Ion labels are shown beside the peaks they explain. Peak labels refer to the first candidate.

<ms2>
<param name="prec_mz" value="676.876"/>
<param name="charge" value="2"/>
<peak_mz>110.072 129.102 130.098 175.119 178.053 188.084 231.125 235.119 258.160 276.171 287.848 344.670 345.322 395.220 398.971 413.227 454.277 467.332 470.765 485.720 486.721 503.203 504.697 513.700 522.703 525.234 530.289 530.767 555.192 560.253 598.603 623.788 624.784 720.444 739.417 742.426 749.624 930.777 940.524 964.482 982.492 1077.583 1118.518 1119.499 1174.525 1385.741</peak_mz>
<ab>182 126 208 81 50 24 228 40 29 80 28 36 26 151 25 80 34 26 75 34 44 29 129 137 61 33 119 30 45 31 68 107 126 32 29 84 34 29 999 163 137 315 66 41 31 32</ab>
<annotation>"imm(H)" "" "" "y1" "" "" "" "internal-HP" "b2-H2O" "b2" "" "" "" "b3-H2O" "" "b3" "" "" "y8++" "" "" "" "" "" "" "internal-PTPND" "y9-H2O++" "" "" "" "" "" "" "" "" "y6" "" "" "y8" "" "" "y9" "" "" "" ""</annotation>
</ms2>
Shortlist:
1. FKHPTPNDIKR	good
Mods: none
Formula: C61H97N19O16
Monoisotopic mass: 1351.7361 Da
Explained intensity: 50%
Bond coverage: 4 of 10
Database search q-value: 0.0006
Measured neutral mass: 1351.737 Da
Stretches of unproven order: F1-K2, P4-T5, P6-K10

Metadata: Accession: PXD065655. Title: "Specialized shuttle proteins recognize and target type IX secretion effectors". The material is from Flavobacterium johnsoniae. Experimental condition: strain: CJ1827 (streptomycin-resistant derivative of ATCC 17061); material: cell lysate; medium: Casitone Yeast Extract (CYE); extract: anti-GFP co-immunoprecipitation after DSSO cross-linking. Proteins were subjected to digestion with trypsin. The experiment used Q Exactive Plus as its mass spectrometer. Peaks come from MaxQuant's processed lists, in which most multiply charged fragments are given as 1+.